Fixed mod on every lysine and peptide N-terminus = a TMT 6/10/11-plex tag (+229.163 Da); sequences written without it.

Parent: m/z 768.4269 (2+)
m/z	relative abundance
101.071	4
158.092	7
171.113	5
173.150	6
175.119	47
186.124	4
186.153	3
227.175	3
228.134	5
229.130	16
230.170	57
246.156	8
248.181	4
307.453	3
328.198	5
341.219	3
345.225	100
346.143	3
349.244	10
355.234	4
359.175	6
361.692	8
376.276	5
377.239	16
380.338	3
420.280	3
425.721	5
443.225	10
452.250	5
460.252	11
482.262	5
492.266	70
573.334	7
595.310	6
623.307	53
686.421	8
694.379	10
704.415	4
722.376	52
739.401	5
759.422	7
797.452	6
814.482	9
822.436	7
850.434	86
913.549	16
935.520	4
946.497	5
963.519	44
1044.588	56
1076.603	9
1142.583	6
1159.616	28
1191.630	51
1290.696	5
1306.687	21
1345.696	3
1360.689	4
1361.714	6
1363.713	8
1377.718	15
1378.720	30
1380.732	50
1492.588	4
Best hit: FDMVQLIDVAR
Reliability: secure
Modifications: only the fixed ones
Precursor error: +0.8 ppm
Protein: non-specific serine/threonine protein kinase (ARAF, A0A8I3Q3R4)
Location: 439-449
Observed mass: 1534.839 Da
Order taken from the database: none
Fragment annotation:
| m/z | ion |
|---|---|
| 101.071 | Imm-Q |
| 158.092 | y1-17 |
| 171.113 | int. VA |
| 175.119 | y1 |
| 227.175 | int. LI |
| 228.134 | int. VQ |
| 229.130 | y2-17 |
| 230.170 | cleaved tag |
| 246.156 | y2 |
| 328.198 | y3-17 |
| 341.219 | int. VQL |
| 345.225 | y3 |
| 346.143 | int. DMV |
| 349.244 | a1 |
| 355.234 | int. QLI |
| 359.175 | int. MVQ |
| 377.239 | b1 |
| 443.225 | y4-17 |
| 460.252 | y4 |
| 492.266 | b2 |
| 573.334 | y5 |
| 595.310 | a3 |
| 623.307 | b3 |
| 686.421 | y6 |
| 694.379 | a4 |
| 722.376 | b4 |
| 759.422 | p-18^2 |
| 797.452 | y7-17 |
| 814.482 | y7 |
| 822.436 | a5 |
| 850.434 | b5 |
| 913.549 | y8 |
| 935.520 | a6 |
| 946.497 | b6-17 |
| 963.519 | b6 |
| 1044.588 | y9 |
| 1076.603 | b7 |
| 1142.583 | y10-17 |
| 1159.616 | y10 |
| 1191.630 | b8 |
| 1290.696 | b9 |

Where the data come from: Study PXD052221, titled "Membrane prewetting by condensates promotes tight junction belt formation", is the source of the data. Organism(s): Canis lupus familiaris. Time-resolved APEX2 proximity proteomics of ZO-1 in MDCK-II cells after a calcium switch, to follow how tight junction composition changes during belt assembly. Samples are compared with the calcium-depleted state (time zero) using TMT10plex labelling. Experimental condition: strain: MDCK-II. Protease: trypsin. Instrument | Orbitrap Fusion Lumos.